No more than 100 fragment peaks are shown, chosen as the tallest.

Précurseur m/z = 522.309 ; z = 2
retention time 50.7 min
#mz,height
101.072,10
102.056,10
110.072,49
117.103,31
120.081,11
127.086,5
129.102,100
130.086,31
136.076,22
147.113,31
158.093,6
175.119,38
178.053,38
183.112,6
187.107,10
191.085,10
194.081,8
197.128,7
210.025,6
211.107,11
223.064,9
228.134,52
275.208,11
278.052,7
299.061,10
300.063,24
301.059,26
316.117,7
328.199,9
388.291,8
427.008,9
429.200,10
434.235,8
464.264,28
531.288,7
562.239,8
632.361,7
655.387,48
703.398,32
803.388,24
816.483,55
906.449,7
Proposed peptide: VQLAEDLKK, probability 99%
Modified residues: none | Elemental formula: C46H82N12O15 | Matched intensity: 47% | Cleavages seen: 6 of 8 | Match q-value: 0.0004 | Precursor neutral mass: 1042.603 Da | Order taken from the database: V1-Q2, E5-D6
Assigned peaks:
| m/z | ion |
|---|---|
| 147.113 | y1 |
| 275.208 | y2 |
| 388.291 | y3 |
| 632.361 | y5 |
| 703.398 | y6 |
| 816.483 | y7 |
| 228.134 | b2 |
| 129.102 | y1-H2O |
| 130.086 | y1-NH3 |
| 464.264 | y8-NH3++ |
| 211.107 | b2-NH3 |
| 429.200 | internal LAED |
| 101.072 | immonium Q |
| 102.056 | immonium E |

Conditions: The study's record names Homo sapiens and Mus musculus. Recorded for this sample: material: iPSC-derived cardiomyocytes; time: day 39 of differentiation; extract: mitochondria-enriched protein extract. Proteins were digested with trypsin. The experiment used Q Exactive as its mass spectrometer.